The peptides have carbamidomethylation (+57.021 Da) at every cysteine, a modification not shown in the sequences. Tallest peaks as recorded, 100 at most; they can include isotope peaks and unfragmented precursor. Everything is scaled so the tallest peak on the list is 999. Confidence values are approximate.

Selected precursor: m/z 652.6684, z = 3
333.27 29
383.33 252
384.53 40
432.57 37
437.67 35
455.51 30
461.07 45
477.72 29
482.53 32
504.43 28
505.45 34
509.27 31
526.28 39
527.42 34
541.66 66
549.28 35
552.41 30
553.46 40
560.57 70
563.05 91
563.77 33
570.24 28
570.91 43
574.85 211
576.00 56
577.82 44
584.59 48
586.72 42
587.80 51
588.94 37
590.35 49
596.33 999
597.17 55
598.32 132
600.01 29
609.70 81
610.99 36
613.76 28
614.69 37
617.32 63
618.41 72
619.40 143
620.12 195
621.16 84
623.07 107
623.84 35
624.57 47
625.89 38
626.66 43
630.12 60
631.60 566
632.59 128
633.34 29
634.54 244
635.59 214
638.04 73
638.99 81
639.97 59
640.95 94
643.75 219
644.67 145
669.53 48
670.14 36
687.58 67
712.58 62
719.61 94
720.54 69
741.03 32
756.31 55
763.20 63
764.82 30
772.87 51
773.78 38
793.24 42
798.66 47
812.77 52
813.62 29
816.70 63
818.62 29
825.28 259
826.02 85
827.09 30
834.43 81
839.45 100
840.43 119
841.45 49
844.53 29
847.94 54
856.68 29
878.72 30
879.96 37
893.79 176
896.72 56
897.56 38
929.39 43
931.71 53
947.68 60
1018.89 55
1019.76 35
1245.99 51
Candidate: VAHM[+15.9949]EKPEADLTWVSVK (confidence 99%)
Mods: oxidation on M4 | Chemical formula: C87H138N22O27S | Error: +0.6 ppm | Matched intensity: 24% | Bonds covered: 7 of 16 | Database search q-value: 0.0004 | Neutral mass: 1954.983 Da
Peak annotations: y3 (333.27), b10++ (563.05), y15+++ (596.33), y5 (618.41), b11++ (619.40), y11++ (623.07), y6 (719.61), y14++ (825.28), y15++ (893.79)

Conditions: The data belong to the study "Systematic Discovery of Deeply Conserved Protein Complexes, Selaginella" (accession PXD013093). Taxon: Selaginella moellendorffii. Experimental condition: run type: fraction series; material: green tissue; extract: native protein extract, size exclusion chromatography; fraction: SEC fraction 33. Cleavage enzyme: trypsin. Acquisition was done on Orbitrap Fusion Lumos. MS2 resolution: low (0.5 m/z tolerance).